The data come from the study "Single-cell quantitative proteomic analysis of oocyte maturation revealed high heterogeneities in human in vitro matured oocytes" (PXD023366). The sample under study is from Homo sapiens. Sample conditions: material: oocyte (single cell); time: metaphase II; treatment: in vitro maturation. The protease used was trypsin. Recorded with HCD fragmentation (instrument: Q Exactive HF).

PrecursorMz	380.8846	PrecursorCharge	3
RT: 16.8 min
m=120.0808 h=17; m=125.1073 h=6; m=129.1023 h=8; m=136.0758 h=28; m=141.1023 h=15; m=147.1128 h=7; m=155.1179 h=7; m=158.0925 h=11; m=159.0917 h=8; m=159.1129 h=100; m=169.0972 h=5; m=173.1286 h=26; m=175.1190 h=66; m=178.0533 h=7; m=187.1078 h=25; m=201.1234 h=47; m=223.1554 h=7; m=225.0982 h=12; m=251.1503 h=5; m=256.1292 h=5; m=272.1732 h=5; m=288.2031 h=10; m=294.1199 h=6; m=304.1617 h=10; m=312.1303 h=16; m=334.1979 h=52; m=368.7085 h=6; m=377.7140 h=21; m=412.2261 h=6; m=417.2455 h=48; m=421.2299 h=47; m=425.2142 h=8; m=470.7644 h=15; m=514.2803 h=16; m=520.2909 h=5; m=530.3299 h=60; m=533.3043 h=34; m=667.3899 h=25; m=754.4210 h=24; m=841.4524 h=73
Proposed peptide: LSVSSHILER (confidence 0.99)
Modified residues: none | Molecular formula: C49H85N15O16 | Calculated monoisotopic mass: 1139.6299 Da | Share of listed intensity explained: 82% | Backbone bonds with an ion: 9 of 9 | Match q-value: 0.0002 | Protein: NACHT, LRR and PYD domains-containing protein 13 (NLRP13, Q86W25) | Protein's organism: Homo sapiens | Measured neutral mass: 1139.632 Da
Matched peaks: 158.09: y1-NH3+ | 159.11: internal SV-CO | 169.10: internal SV-H2O | 173.13: a2+ | 175.12: y1+ | 187.11: internal SV | 201.12: b2+ | 223.16: internal HI-CO | 225.10: internal SH | 251.15: internal HI | 294.12: internal SSH-H2O | 304.16: y2+ | 312.13: internal SSH | 334.20: y5++ | 368.71: y6-H2O++ | 377.71: y6++ | 412.23: y7-H2O++ | 417.25: y3+ | 421.23: y7++ | 425.21: internal SSHI | 470.76: y8++ | 514.28: y9++ | 530.33: y4+ | 667.39: y5+ | 754.42: y6+ | 841.45: y7+